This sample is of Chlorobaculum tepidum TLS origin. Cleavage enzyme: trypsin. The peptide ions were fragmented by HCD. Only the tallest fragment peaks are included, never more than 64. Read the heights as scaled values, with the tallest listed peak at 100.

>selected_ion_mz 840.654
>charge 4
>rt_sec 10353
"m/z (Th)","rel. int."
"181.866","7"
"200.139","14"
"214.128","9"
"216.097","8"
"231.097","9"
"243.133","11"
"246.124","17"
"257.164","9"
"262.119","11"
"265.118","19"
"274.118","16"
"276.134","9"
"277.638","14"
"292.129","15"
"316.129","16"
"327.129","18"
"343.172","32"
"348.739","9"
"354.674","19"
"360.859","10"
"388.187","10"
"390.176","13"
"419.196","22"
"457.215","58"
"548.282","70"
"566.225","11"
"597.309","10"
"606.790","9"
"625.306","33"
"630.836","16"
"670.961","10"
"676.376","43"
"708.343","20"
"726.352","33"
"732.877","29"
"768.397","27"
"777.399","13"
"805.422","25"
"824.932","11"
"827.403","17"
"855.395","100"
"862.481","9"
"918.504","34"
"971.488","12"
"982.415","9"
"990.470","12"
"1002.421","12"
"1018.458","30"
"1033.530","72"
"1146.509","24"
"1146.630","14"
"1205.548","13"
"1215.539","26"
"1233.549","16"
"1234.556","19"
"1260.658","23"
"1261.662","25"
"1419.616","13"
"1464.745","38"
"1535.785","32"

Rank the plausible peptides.
* RADNPATEYQSWEYLAGFNIDLEKPFER (confidence 99%)

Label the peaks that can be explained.
- 216.097: int(QS)
- 231.097: int(TE)
- 243.133: int(LE)
- 246.124: int(SW-CO)
- 262.119: int(FN)
- 274.118: int(SW)
- 276.134: int(AGF)
- 277.638: b5++
- 292.129: int(YQ)
- 316.129: int(WE)
- 327.129: int(DNP)
- 343.172: b3
- 354.674: b7-H2O++
- 390.176: int(AGFN)
- 419.196: b8-H2O++
- 457.215: b4
- 548.282: y4
- 566.225: int(SWEY)
- 597.309: a6
- 625.306: b6
- 630.836: y10++
- 676.376: y5
- 708.343: b7-H2O
- 726.352: b7
- 732.877: y12++
- 768.397: y13++
- 805.422: y6
- 824.932: y14++
- 827.403: a8
- 855.395: b8
- 918.504: y7
- 990.470: a9
- 1018.458: b9
- 1033.530: y8
- 1146.509: b10
- 1205.548: a11
- 1215.539: b11-H2O
- 1233.549: b11
- 1234.556: b11 M+1
- 1260.658: y10
- 1261.662: y10 M+1
- 1419.616: b12
- 1464.745: y12
- 1535.785: y13